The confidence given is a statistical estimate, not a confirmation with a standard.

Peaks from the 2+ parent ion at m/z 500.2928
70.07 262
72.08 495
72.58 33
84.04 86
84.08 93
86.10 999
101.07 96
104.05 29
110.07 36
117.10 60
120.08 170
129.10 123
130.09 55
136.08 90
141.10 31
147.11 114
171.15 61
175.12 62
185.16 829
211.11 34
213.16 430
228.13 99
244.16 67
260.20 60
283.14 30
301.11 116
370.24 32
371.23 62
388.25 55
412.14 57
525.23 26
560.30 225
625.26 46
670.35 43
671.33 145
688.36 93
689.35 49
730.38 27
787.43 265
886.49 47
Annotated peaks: y1+ +K 147.11, y2+ +L 260.20, y3+ +Q 388.25, y5+ +GD 560.30, y6+ +Q 688.36, y7+ +V 787.43, y8+ +V 886.49, b2+ +IV 213.16, y1-H2O+ 129.10, y1-NH3+ 130.09, y3-H2O+ 370.24, y3-NH3+ 371.23, y6-H2O+ 670.35, y6-NH3+ 671.33, a2+ 185.16, VQ internal 228.13, QGD internal 301.11, Imm-V 72.08, Imm-Q-NH3 84.04, Imm-K-NH3 84.08, Imm-L/I 86.10, Imm-Q 101.07
Rank 1: IVVQGDQLK
Confidence: 99%
Alternative assignments: none
Modified residues: none; Matched intensity: 80%; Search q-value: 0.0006; Precursor neutral mass: 998.571 Da; Order taken from the database: G5-D6

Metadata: organism=Nitrospira moscoviensis. Experimental condition: run type: fraction series; strain: M-1; genome: NZ_CP011801.1; material: cells; medium: NOB mineral salts medium with nitrite; setting: membrane bioreactor, steady state; extract: soluble protein fraction, high pH reversed-phase fractionated; fraction: high pH fraction 3. Peptides were generated by digestion with trypsin. Instrument of acquisition: Q Exactive.